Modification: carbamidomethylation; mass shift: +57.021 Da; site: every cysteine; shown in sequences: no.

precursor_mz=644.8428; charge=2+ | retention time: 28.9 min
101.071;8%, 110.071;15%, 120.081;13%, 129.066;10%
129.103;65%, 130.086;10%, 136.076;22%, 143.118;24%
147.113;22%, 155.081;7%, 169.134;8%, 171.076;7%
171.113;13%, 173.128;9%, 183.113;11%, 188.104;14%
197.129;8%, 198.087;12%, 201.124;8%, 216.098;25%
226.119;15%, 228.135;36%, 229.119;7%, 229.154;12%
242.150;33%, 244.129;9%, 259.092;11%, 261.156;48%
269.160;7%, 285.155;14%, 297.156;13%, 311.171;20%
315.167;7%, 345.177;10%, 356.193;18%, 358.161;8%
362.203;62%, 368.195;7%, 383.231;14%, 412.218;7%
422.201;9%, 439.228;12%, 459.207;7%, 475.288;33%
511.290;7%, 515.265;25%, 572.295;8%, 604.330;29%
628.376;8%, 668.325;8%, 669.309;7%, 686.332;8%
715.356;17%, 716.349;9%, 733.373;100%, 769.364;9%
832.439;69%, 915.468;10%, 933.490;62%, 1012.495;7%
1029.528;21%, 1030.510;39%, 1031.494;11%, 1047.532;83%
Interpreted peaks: a2 at 101.071, b2 at 129.066, y1-H2O at 129.103, y1-NH3 at 130.086, int GI-CO at 143.118, y1 at 147.113, int GI at 171.113, int TV-CO at 173.128, int TV-H2O at 183.113, int NT-CO at 188.104, int NT-H2O at 198.087, int TV at 201.124, int NT at 216.098, int IN at 228.135, int VE at 229.119, b3 at 242.150, y2-NH3 at 244.129, int EE at 259.092, y2 at 261.156, int GIN at 285.155, int NTV-H2O at 297.156, int NTV at 315.167, y3-NH3 at 345.177, b4 at 356.193, int VEE at 358.161, y3 at 362.203, b5-H2O at 439.228, int TVEE at 459.207, y4 at 475.288, y9-H2O 2+ at 515.265, y10-NH3 2+ at 572.295, y5 at 604.330, b7-NH3 at 668.325, y6-H2O at 715.356, y6-NH3 at 716.349, y6 at 733.373, y7 at 832.439, y8 at 933.490, y9-H2O at 1029.528, y9-NH3 at 1030.510, y9 at 1047.532
Proposed peptides: {"AGINTVEELTNK": "near certain, 99%"}
Monoisotopic mass: 1287.6670 Da; Error: +3.1 ppm; Cleavages seen: 10 of 11; Species: Anaerostipes caccae

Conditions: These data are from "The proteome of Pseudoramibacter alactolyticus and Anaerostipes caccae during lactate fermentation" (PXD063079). Species in the dataset: Anaerostipes caccae and Pseudoramibacter alactolyticus. Conditions of this sample: material: cells; time: mid-exponential phase. Protein digestion was performed with trypsin. The measurements used Q Exactive as the mass spectrometer and HCD for fragmentation.